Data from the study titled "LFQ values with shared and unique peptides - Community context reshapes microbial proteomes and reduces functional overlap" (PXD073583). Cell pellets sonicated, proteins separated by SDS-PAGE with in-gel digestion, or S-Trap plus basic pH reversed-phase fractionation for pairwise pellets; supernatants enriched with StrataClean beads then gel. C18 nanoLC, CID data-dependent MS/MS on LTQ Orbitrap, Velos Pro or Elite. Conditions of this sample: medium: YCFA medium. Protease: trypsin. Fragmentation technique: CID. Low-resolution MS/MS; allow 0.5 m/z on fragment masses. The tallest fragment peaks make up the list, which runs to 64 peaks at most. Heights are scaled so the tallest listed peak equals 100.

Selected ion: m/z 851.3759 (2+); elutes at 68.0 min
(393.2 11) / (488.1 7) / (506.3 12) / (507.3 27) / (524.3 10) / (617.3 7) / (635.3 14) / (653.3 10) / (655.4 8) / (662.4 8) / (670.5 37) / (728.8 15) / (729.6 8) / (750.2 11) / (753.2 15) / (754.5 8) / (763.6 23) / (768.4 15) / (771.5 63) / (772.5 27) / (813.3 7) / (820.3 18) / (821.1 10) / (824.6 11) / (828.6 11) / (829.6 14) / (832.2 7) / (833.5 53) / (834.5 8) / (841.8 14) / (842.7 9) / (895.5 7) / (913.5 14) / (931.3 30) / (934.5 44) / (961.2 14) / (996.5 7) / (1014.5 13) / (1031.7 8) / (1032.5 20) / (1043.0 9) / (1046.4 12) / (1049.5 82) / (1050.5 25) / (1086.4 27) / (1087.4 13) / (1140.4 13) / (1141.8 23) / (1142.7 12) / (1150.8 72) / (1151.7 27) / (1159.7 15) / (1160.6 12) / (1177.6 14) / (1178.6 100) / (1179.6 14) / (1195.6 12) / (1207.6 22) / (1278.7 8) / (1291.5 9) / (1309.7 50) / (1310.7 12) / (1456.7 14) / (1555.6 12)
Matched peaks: y4 = 507.3 | y5 +Y = 670.5 | y6 +T = 771.5 | y7 +Y = 934.5 | y8 +D = 1049.5 | y9 +E = 1178.6 | y10 +M = 1309.7 | y10^2 = 655.4 | y11 +F = 1456.7 | b5 = 524.3 | b6 +E = 653.3 | b7 +D = 768.4 | b8 +Y = 931.3 | b10 +TY = 1195.6 | y6-NH3 = 754.5 | y8-H2O = 1031.7 | b5-H2O = 506.3 | b6-H2O = 635.3 | b9-H2O = 1014.5 | b10-H2O = 1177.6 | b11-H2O = 1291.5 | b4 or y3 = 393.2 | b9 or y8-NH3 = 1032.5 | y8 13C = 1050.5 | y9 13C = 1179.6 | y10 13C = 1310.7
Rank 1: GTSFMEDYTYNFVK [0.99]
Modifications: none
Formula: C78H108N16O25S
Calculated mass: 1700.7392 Da
Precursor error: -1.2 ppm
Explained intensity: 53%
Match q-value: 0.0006
Protein's organism: Butyrivibrio fibrisolvens
Precursor neutral mass: 1700.737 Da
Order not shown by the fragments: G1-S3, N11-K14